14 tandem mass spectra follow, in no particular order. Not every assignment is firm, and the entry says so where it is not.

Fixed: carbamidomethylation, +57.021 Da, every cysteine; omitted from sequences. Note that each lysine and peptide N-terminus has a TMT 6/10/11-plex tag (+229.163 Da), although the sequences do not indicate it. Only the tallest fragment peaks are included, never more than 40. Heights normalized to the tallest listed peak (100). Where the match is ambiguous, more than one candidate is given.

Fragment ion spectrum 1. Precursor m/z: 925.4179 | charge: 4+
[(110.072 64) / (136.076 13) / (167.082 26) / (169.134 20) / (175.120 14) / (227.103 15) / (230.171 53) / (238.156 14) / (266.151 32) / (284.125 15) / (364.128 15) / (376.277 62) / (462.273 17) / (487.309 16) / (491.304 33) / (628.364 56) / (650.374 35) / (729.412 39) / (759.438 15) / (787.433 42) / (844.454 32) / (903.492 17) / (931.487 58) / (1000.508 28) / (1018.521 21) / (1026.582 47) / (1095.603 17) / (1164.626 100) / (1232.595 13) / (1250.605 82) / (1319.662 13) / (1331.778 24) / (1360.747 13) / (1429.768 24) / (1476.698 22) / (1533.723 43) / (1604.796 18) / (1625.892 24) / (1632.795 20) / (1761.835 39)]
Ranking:
#1 SLGYHGSSYS[+79.9663]PEGVEPVS[+79.9663]PVSS[+79.9663]PSLTHDK - fairly high
Elemental formula: C147[13C]8H241N36[15N]2O60P3 | Precursor error: +0.8 ppm | Bond coverage: 11 of 28 | Protein: Nuclear receptor corepressor 2 (NCOR2, Q9Y618) | Protein positions: 2037-2065
What each peak is: {"376.277": "y1", "491.304": "y2", "628.364": "y3", "729.412": "y4", "1026.582": "y7", "487.309": "b3", "650.374": "b4", "787.433": "b5", "844.454": "b6", "931.487": "b7", "1018.521": "b8", "1095.603": "y8-H3PO4", "1000.508": "b8-H2O", "1250.605": "b10-H3PO4", "1476.698": "b12-H3PO4", "1533.723": "b13-H3PO4", "1632.795": "b14-H3PO4", "1761.835": "b15-H3PO4", "759.438": "a5", "903.492": "a7", "227.103": "int. PE", "284.125": "int. PEG", "364.128": "int. PVS[+79.9663]", "110.072": "Imm-H", "136.076": "Imm-Y", "230.171": "tag ion"}

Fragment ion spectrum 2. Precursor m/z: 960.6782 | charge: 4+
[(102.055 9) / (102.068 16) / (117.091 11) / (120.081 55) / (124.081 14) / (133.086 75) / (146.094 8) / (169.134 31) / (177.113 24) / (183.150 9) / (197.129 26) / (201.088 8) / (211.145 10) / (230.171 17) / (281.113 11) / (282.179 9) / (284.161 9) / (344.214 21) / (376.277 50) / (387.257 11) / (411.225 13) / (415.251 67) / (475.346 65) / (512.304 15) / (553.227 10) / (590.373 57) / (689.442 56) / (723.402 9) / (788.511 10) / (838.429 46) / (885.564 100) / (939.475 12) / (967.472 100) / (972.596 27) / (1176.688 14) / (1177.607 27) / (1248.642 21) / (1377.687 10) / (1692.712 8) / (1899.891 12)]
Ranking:
#1 NAPPGGDEPLAET[+79.9663]ES[+79.9663]ES[+79.9663]EAELAGFSPVVDVK - fairly high
Elemental formula: C151[13C]8H252N35[15N]2O66P3 | Precursor error: -2.2 ppm | Bond coverage: 17 of 30 | Protein: Reticulophagy regulator 2 (RETREG2, Q8NC44) | Protein positions: 267-297
What each peak is: {"376.277": "y1", "475.346": "y2", "590.373": "y3", "689.442": "y4", "788.511": "y5", "885.564": "y6", "972.596": "y7", "1176.688": "y9", "344.214": "b1", "415.251": "b2", "512.304": "b3", "723.402": "b6", "838.429": "b7", "967.472": "b8", "1177.607": "b10", "1248.642": "b11", "1377.687": "b12", "387.257": "a2", "939.475": "a8", "169.134": "int. PV-CO", "183.150": "int. PL-CO", "197.129": "int. PV", "201.088": "int. AE", "211.145": "int. PL", "284.161": "int. SPV", "411.225": "int. EPLA", "553.227": "int. PPGGDE", "102.055": "Imm-E", "120.081": "Imm-F", "230.171": "tag ion"}

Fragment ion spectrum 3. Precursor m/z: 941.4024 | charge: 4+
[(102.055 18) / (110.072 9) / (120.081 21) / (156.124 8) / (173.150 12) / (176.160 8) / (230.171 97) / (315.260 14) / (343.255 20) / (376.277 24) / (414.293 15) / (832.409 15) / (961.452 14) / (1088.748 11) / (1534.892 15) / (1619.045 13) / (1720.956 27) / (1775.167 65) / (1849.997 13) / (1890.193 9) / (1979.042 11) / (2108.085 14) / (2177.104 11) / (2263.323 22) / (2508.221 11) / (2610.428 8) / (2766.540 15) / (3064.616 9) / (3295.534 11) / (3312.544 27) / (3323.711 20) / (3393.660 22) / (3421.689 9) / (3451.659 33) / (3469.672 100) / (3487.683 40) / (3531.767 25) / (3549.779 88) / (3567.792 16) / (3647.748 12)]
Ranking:
#1 IACEEEFS[+79.9663]DS[+79.9663]EEEGEGGRKNSS[+79.9663]NFK - low
#2 IACEEEFS[+79.9663]DS[+79.9663]EEEGEGGRKNS[+79.9663]SNFK - low
Protein: Histone deacetylase 1 (HDAC1, Q13547) | Protein positions: 414-438
What each peak is (first sequence): {"376.277": "y1", "343.255": "b1", "414.293": "b2", "832.409": "b5", "961.452": "b6", "1534.892": "y10-H3PO4", "1720.956": "y12-H3PO4", "1849.997": "y13-H3PO4", "1979.042": "y14-H3PO4", "2108.085": "y15-H3PO4", "315.260": "a1", "102.055": "Imm-E", "120.081": "Imm-F", "230.171": "tag ion"}

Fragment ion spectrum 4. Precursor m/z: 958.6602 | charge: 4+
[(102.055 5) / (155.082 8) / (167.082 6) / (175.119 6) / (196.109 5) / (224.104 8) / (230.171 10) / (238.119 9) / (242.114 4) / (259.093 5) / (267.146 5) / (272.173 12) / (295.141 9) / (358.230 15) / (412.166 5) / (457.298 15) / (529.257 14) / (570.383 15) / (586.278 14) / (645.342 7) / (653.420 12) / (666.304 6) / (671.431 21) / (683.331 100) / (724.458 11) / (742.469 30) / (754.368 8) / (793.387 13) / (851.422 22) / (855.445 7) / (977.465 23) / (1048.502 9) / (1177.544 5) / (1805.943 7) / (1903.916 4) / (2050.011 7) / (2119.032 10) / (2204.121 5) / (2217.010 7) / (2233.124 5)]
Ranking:
#1 QVLTAPGS[+79.9663]AGQPRSEDEDS[+79.9663]LEEAGS[+79.9663]PAPGPCPR - low
#2 QVLTAPGSAGQPRS[+79.9663]EDEDS[+79.9663]LEEAGS[+79.9663]PAPGPCPR - very low
Protein: Kelch domain-containing protein 4 (KLHDC4, Q8TBB5) | Protein positions: 400-432
What each peak is (first sequence): {"175.119": "y1", "272.173": "y2", "529.257": "y4", "586.278": "y5", "683.331": "y6", "754.368": "y7", "851.422": "y8", "358.230": "b1", "457.298": "b2", "570.383": "b3", "671.431": "b4", "742.469": "b5", "1903.916": "b16", "666.304": "y6-NH3", "977.465": "y10-H3PO4", "1048.502": "y11-H3PO4", "1177.544": "y12-H3PO4", "653.420": "b4-H2O", "724.458": "b5-H2O", "1805.943": "b16-H3PO4", "2050.011": "b18-H3PO4", "2217.010": "b19-H3PO4", "155.082": "int. PG", "259.093": "int. EE", "412.166": "int. PGPC", "102.055": "Imm-E", "230.171": "tag ion"}

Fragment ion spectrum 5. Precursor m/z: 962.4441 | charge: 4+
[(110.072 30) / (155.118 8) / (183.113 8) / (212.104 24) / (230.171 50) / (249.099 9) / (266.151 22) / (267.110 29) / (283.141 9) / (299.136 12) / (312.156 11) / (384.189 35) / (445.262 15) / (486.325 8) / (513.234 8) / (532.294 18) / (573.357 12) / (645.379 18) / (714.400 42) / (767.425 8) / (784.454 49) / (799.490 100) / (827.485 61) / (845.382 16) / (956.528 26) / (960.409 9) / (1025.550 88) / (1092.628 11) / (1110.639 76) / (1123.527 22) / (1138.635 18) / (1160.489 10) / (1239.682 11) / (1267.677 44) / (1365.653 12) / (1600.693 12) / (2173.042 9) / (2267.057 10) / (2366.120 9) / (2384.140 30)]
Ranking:
#1 SQSLS[+79.9663]LESLEPNSGAKPANS[+79.9663]AAEN[+0.9840]GFQEHEV - fairly high
Elemental formula: C151[13C]8H252N40[15N]2O64P2 | Precursor error: +0.9 ppm | Bond coverage: 8 of 30 | Protein: G-protein coupled receptor 39 (GPR39, O43194) | Protein positions: 423-453
What each peak is: {"384.189": "y3", "513.234": "y4", "845.382": "y7", "960.409": "y8", "1160.489": "y10", "445.262": "b2", "532.294": "b3", "645.379": "b4", "2366.120": "y21-H3PO4", "714.400": "b5-H3PO4", "827.485": "b6-H3PO4", "956.528": "b7-H3PO4", "1123.527": "b8-H2O", "1365.653": "b10-H2O", "283.141": "int. PAN", "299.136": "int. PNS", "486.325": "int. GAK", "573.357": "int. SGAK", "784.454": "int. PNSGAK", "110.072": "Imm-H", "230.171": "tag ion"}

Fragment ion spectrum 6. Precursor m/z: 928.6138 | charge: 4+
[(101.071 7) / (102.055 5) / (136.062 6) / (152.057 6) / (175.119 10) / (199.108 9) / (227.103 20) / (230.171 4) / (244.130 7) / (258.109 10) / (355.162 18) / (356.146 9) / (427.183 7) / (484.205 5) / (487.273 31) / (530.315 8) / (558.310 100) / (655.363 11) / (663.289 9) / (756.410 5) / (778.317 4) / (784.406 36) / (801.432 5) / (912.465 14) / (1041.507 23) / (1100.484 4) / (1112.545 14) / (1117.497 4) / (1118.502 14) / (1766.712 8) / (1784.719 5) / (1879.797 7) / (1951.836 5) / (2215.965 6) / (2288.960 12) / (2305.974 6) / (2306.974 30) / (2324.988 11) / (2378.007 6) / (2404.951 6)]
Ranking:
#1 GAEAPEQEAPEEALGHS[+79.9663]S[+79.9663]CSS[+79.9663]PSRDCQAER - very low
#2 GAEAPEQEAPEEALGHS[+79.9663]SCS[+79.9663]S[+79.9663]PSRDCQAER - very low
#3 GAEAPEQEAPEEALGHSS[+79.9663]CS[+79.9663]S[+79.9663]PSRDCQAER - very low
What each peak is (first sequence): {"175.119": "y1", "663.289": "y5", "778.317": "y6", "1118.502": "y9", "487.273": "b3", "558.310": "b4", "655.363": "b5", "784.406": "b6", "912.465": "b7", "1041.507": "b8", "1112.545": "b9", "1100.484": "y9-H2O", "530.315": "a4", "756.410": "a6", "199.108": "int. PE-CO", "227.103": "int. PE", "258.109": "int. EQ", "355.162": "int. PEQ", "356.146": "int. PEE", "427.183": "int. EAPE", "484.205": "int. PEQE", "101.071": "Imm-Q", "102.055": "Imm-E", "230.171": "tag ion"}

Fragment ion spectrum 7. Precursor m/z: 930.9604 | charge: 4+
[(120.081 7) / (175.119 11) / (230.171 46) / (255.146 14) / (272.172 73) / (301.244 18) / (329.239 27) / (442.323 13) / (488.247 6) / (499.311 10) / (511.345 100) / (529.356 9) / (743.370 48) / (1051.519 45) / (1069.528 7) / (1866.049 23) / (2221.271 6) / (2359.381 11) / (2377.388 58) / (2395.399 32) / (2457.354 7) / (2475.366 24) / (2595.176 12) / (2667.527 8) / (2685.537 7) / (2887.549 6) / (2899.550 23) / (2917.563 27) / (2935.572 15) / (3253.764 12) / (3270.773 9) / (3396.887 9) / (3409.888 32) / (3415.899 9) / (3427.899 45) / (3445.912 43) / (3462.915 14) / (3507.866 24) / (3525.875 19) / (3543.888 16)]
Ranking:
#1 VLS[+79.9663]PPKSGLAFSRPSQLST[+79.9663]PAAS[+79.9663]PSASEPR - very low
#2 VLSPPKS[+79.9663]GLAFSRPSQLST[+79.9663]PAAS[+79.9663]PSASEPR - very low
#3 VLS[+79.9663]PPKSGLAFSRPSQLS[+79.9663]TPAAS[+79.9663]PSASEPR - very low
#4 VLSPPKS[+79.9663]GLAFSRPSQLS[+79.9663]TPAAS[+79.9663]PSASEPR - very low
What each peak is (first sequence): {"175.119": "y1", "272.172": "y2", "488.247": "y4", "743.370": "y7", "329.239": "b1", "442.323": "b2", "255.146": "y2-NH3", "1051.519": "y11-H3PO4", "511.345": "b3-H3PO4", "301.244": "a1", "120.081": "Imm-F", "230.171": "tag ion"}

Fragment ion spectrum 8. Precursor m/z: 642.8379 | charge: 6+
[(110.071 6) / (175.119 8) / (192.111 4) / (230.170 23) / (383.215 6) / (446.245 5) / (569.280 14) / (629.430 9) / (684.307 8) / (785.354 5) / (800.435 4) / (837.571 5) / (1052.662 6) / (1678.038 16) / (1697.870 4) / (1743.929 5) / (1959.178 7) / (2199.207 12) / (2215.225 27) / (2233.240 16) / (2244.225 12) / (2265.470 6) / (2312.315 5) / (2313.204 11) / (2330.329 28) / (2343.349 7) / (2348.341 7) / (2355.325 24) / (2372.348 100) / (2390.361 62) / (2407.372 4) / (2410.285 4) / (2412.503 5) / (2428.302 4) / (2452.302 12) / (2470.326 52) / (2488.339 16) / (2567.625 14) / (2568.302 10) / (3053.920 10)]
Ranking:
#1 LKHSQAQSKPT[+79.9663]TPEKT[+79.9663]DLTN[+0.9840]GEHAR - medium
What each peak is: {"175.119": "y1", "383.215": "y3", "192.111": "y3++", "569.280": "y5", "684.307": "y6", "785.354": "y7", "837.571": "b3", "1052.662": "b5", "1678.038": "b9-H2O", "110.071": "Imm-H", "230.170": "tag ion"}

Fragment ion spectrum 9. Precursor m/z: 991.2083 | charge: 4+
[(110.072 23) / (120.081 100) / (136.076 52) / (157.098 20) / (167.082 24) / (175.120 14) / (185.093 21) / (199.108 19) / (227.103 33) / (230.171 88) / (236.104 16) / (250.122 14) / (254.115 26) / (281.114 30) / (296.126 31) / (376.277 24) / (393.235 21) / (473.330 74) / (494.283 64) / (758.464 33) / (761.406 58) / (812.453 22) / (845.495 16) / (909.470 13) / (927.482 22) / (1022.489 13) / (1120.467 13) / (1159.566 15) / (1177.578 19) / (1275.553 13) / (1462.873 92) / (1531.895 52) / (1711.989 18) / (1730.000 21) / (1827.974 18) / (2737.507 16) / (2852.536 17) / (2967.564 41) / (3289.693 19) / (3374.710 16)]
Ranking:
#1 YTPTS[+79.9663]PS[+79.9663]YSPSSPEYTPT[+79.9663]SPKYSPTSPK - low
#2 YTPTS[+79.9663]PSY[+79.9663]SPSSPEYTPT[+79.9663]SPKYSPTSPK - very low
#3 YTPTSPS[+79.9663]Y[+79.9663]SPSSPEYTPTS[+79.9663]PKYSPTSPK - very low
#4 YTPT[+79.9663]SPS[+79.9663]YSPSSPEYTPT[+79.9663]SPKYSPTSPK - very low
What each peak is (first sequence): {"376.277": "y1", "473.330": "y2", "758.464": "y5", "845.495": "y6", "1462.873": "y9", "1827.974": "y12", "393.235": "b1", "494.283": "b2", "1531.895": "y10-H2O", "1730.000": "y12-H3PO4", "761.406": "b5-H3PO4", "1275.553": "b9-H3PO4", "157.098": "int. SP-CO", "167.082": "int. SP-H2O", "185.093": "int. SP", "199.108": "int. TP", "227.103": "int. PE", "136.076": "Imm-Y", "230.171": "tag ion"}

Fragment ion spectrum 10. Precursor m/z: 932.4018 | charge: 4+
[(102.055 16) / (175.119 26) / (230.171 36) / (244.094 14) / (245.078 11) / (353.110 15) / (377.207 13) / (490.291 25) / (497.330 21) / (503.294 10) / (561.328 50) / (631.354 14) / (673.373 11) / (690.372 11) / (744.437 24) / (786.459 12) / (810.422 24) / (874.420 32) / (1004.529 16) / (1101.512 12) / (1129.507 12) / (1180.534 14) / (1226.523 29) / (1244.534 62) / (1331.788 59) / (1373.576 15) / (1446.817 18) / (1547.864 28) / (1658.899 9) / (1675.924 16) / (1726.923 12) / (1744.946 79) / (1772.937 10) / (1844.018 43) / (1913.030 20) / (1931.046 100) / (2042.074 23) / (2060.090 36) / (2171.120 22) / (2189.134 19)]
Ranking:
#1 M[+15.9949]LAES[+79.9663]DES[+79.9663]GDEESVS[+79.9663]QTDKTELQNTLR - fairly high
Elemental formula: C136[13C]8H241N36[15N]2O68P3S | Precursor error: +1.9 ppm | Bond coverage: 12 of 26 | Protein: Oxysterol-binding protein 1 (OSBP, P22059) | Protein positions: 186-212
What each peak is: {"175.119": "y1", "503.294": "y4", "631.354": "y5", "744.437": "y6", "1331.788": "y9", "1446.817": "y10", "1547.864": "y11", "1675.924": "y12", "377.207": "b1", "490.291": "b2", "561.328": "b3", "690.372": "b4", "1658.899": "y12-NH3", "1744.946": "y13-H3PO4", "1844.018": "y14-H3PO4", "1931.046": "y15-H3PO4", "2060.090": "y16-H3PO4", "2189.134": "y17-H3PO4", "497.330": "b3-CH4SO", "874.420": "b6-H3PO4", "245.078": "int. DE", "102.055": "Imm-E", "230.171": "tag ion"}

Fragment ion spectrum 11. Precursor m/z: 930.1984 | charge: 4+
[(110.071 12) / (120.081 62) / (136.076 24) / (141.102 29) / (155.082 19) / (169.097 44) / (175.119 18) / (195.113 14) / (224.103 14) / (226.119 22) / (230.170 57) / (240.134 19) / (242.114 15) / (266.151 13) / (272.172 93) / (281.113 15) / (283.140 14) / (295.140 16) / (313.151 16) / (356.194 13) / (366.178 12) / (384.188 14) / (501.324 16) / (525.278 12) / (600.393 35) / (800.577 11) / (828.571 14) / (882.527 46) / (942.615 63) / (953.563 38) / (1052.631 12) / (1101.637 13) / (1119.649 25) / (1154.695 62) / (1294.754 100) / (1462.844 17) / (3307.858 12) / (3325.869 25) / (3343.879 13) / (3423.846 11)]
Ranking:
#1 AKGLNPDGT[+79.9663]PALSTLGGFS[+79.9663]PAS[+79.9663]KPSS[+79.9663]PR - very low
#2 AKGLNPDGT[+79.9663]PALS[+79.9663]TLGGFS[+79.9663]PASKPSS[+79.9663]PR - very low
#3 AKGLNPDGT[+79.9663]PALS[+79.9663]TLGGFSPAS[+79.9663]KPSS[+79.9663]PR - very low
#4 AKGLNPDGT[+79.9663]PALST[+79.9663]LGGFS[+79.9663]PASKPSS[+79.9663]PR - very low
What each peak is (first sequence): {"175.119": "y1", "272.172": "y2", "828.571": "b4", "942.615": "b5", "1154.695": "b7", "525.278": "y5-H3PO4", "1294.754": "b9-H3PO4", "1462.844": "b11-H3PO4", "800.577": "a4", "141.102": "int. PA-CO", "169.097": "int. PA", "120.081": "Imm-F", "230.170": "tag ion"}

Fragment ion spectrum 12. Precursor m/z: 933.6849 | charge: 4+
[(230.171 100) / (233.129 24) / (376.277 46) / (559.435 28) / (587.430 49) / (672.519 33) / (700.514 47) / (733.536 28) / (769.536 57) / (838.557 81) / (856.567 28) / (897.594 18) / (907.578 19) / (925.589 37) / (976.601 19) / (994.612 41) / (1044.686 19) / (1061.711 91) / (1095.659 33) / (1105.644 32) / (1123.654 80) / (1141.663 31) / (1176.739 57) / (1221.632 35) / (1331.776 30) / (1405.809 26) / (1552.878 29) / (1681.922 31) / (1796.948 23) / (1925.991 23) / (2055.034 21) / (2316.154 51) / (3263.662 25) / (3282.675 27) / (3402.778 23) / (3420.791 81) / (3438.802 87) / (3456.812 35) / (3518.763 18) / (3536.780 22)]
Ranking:
#1 KLSS[+79.9663]S[+79.9663]S[+79.9663]EPYEEDEFNDDQSIKK - very low
#2 KLS[+79.9663]SS[+79.9663]S[+79.9663]EPYEEDEFNDDQSIKK - very low
#3 KLSSS[+79.9663]S[+79.9663]EPY[+79.9663]EEDEFNDDQSIKK - very low
#4 KLS[+79.9663]SSS[+79.9663]EPY[+79.9663]EEDEFNDDQSIKK - very low
What each peak is (first sequence): {"376.277": "y1", "733.536": "y2", "1061.711": "y5", "1176.739": "y6", "1405.809": "y8", "1552.878": "y9", "1681.922": "y10", "1796.948": "y11", "1925.991": "y12", "2055.034": "y13", "587.430": "b1", "700.514": "b2", "1044.686": "y5-NH3", "769.536": "b3-H2O", "856.567": "b4-H3PO4", "559.435": "a1", "672.519": "a2", "230.171": "tag ion"}

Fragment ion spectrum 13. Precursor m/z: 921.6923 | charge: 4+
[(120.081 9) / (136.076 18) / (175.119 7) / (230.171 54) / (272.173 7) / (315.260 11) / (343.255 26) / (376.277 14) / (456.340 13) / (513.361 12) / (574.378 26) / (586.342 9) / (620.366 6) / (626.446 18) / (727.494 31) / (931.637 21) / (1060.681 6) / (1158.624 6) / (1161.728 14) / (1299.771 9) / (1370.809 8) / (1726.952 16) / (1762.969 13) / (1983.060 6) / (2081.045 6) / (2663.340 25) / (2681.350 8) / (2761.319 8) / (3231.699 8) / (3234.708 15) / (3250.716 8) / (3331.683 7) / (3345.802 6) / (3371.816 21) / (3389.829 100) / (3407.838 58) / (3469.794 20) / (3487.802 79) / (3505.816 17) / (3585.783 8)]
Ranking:
#1 LLGLTPPEGGAGDRS[+79.9663]EEEAS[+79.9663]S[+79.9663]TEKPTK - low
What each peak is: {"376.277": "y1", "574.378": "y3", "931.637": "y4", "1060.681": "y5", "1161.728": "y6", "343.255": "b1", "456.340": "b2", "513.361": "b3", "626.446": "b4", "727.494": "b5", "315.260": "a1", "230.171": "tag ion"}

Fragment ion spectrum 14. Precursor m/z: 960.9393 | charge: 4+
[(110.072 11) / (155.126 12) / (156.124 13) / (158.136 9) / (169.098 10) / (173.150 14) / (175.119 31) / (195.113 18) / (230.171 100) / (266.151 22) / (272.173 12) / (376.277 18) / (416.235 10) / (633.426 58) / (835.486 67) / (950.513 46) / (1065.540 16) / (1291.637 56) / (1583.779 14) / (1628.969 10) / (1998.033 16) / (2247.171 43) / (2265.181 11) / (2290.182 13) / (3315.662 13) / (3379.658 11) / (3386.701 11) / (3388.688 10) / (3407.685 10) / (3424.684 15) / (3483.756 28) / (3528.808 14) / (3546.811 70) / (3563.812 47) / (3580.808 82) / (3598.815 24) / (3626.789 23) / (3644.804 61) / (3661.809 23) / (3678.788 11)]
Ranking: unassigned

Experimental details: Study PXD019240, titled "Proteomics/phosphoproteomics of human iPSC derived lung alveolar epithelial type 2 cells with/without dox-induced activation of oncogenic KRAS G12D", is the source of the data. The origin of the sample is Homo sapiens. Protease for the digest: trypsin. Instrument used: Q Exactive HF-X. Processing: isotope clusters collapsed and converted to charge 1; other peaks left as measured.